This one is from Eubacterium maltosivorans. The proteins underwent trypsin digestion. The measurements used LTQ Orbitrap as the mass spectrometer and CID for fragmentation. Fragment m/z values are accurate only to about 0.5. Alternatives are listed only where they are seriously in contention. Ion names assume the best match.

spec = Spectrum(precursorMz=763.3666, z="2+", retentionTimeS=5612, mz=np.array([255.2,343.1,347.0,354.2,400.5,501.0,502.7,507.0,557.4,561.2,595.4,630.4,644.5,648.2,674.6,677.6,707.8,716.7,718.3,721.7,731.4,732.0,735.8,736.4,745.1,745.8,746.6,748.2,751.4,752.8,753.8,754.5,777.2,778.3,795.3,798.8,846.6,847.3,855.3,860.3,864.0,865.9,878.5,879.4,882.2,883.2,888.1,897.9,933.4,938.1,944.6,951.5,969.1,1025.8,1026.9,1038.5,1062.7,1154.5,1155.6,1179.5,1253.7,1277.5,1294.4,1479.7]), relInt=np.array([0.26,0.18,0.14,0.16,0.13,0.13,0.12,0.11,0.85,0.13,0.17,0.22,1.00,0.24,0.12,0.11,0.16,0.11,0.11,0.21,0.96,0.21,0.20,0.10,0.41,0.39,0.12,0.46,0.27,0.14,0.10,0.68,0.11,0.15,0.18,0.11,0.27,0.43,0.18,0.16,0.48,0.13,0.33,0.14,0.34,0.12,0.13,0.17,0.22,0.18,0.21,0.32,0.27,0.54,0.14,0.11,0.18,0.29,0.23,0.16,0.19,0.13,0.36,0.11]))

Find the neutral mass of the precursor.
Taking the proton mass 1.00728 off the m/z and then multiplying by 2 gives 1524.719 Da.

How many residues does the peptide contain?
Its length is 14 residues.

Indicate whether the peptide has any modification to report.
Modifications to report: none.

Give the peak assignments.
347.0 [y3 +DGR], 557.4 [y5 +PI], 644.5 [y6 +S], 731.4 [y7 +S], 878.5 [y8 +F], 1025.8 [y9 +F], 1154.5 [y10 +E], 1253.7 [y11 +V], 501.0 [b5], 648.2 [b6 +F], 795.3 [b7 +F], 882.2 [b8 +S], 1179.5 [b11 +SPI], 1294.4 [b12 +D], 860.3 [y8-H2O], 255.2 [b3-H2O], 354.2 [b4-H2O], 630.4 [b6-H2O], 777.2 [b7-H2O], 778.3 [b7-NH3], 951.5 [b9-H2O], 1277.5 [b12-NH3], 754.5 [p-H2O++], 879.4 [y8 isotope], 883.2 [b8 isotope], 1026.9 [y9 isotope], 1155.6 [y10 isotope]

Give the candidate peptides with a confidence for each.
NGTVEFFSSPIDGR
Estimated confidence: 99%